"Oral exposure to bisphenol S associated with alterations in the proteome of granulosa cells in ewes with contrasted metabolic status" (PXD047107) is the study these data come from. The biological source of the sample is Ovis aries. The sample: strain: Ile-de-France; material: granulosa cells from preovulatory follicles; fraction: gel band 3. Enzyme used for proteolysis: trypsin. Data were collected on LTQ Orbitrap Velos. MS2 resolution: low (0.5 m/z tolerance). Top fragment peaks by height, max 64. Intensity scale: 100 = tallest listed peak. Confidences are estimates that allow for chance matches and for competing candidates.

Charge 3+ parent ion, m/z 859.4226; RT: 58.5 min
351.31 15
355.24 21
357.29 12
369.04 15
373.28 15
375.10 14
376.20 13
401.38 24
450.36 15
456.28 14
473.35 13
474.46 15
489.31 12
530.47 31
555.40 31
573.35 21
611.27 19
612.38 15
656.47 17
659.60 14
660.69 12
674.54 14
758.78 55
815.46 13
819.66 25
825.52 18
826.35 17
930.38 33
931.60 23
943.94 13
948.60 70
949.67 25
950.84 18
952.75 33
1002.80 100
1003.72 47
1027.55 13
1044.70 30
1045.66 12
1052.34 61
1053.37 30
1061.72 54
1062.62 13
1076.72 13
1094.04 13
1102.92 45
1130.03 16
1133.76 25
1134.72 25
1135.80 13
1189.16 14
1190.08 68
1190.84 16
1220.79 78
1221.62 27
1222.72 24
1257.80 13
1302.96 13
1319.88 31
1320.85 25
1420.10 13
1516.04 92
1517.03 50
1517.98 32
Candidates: {"TPC[+71.0371]TVTC[+57.0215]NIPVVSGKEC[+57.0215]EEIIR": "85%"}
Calculated mass: 2575.2444 Da
Bond coverage: 12 of 21
Fragment ions: y4 at 530.47, y5 at 659.60, y6 at 819.66, y8 at 1076.72, y9 at 1133.76, y10 at 1220.79, y10^2 at 611.27, y11 at 1319.88, y13 at 1516.04, y13^2 at 758.78, y17^2 at 1002.80, y18^2 at 1052.34, y19^2 at 1102.92, b3 at 373.28, b4 at 474.46, b5 at 573.35, b6 at 674.54, b9 at 1061.72, b11 at 1257.80, b3-18 at 355.24, b5-18 at 555.40, b6-18 at 656.47, b9-17 at 1044.70, y7 or b8 at 948.60, b9-17 isotope at 1045.66, b9 isotope at 1062.62, y10 isotope at 1221.62, y11 isotope at 1320.85, y13 isotope at 1517.03